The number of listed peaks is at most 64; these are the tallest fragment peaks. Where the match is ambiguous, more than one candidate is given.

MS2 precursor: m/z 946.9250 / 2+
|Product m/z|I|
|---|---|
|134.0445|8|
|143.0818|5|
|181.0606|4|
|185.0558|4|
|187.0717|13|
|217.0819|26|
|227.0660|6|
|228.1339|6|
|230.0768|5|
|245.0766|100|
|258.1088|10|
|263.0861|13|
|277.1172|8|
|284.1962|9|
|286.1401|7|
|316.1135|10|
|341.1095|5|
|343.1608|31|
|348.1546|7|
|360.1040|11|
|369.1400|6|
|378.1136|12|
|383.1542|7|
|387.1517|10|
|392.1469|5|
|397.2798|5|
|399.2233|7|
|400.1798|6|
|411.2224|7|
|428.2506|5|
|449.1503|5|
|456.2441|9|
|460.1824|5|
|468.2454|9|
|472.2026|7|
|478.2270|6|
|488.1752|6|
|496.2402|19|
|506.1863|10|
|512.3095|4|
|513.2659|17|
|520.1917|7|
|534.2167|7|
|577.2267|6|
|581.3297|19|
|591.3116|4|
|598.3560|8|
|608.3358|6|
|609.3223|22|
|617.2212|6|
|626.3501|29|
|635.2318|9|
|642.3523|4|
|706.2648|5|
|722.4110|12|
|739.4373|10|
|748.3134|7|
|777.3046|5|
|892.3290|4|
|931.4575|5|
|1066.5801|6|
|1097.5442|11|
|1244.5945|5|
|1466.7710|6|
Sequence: LNDLGLIENDFEAADED
Match confidence: near certain, 99%
Precursor error: +1.6 ppm
Bonds covered: 12 of 16
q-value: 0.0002
Source protein: 26S proteasome regulatory subunit RPN1 (SMACR_04798, A0A8S9A7L0)
Protein positions: 276-292
Protein's organism: Sordaria macrospora
Precursor neutral mass: 1891.835 Da
Peptide ends: one end was not made by the enzyme
Residues whose order the peaks leave open: L1-N2, E8-D10, F11-E12
Annotation: 134.0445 y1 | 143.0818 int. AA | 187.0717 int. AD | 228.1339 b2 | 230.0768 int. ND | 245.0766 y2-18 | 258.1088 int. AAD | 263.0861 y2 | 277.1172 int. FE | 284.1962 int. LGL | 286.1401 int. DLG | 316.1135 int. ADE | 343.1608 b3 | 348.1546 int. FEA | 360.1040 y3-18 | 378.1136 y3 | 387.1517 int. EAAD | 392.1469 int. DFE | 397.2798 int. LGLI | 399.2233 int. DLGL | 400.1798 int. NDLG | 428.2506 a4 | 449.1503 y4 | 456.2441 b4 | 472.2026 int. IEND | 496.2402 b5-17 | 506.1863 int. ENDF | 513.2659 b5 | 520.1917 y5 | 598.3560 a6 | 608.3358 b6-18 | 609.3223 b6-17 | 626.3501 b6 | 722.4110 b7-17 | 739.4373 b7 | 1097.5442 b10

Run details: Material from Sordaria macrospora was analysed. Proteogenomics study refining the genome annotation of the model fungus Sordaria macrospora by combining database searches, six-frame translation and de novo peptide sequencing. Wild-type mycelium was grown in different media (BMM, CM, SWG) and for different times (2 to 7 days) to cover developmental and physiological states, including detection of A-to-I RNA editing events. Recorded for this sample: strain: R19027 (wild type); genotype: wild type; genome: PRJNA391581; material: mycelium; time: 7 days; medium: BMM liquid medium; method: trypsin digestion, pH 8. Digested with trypsin.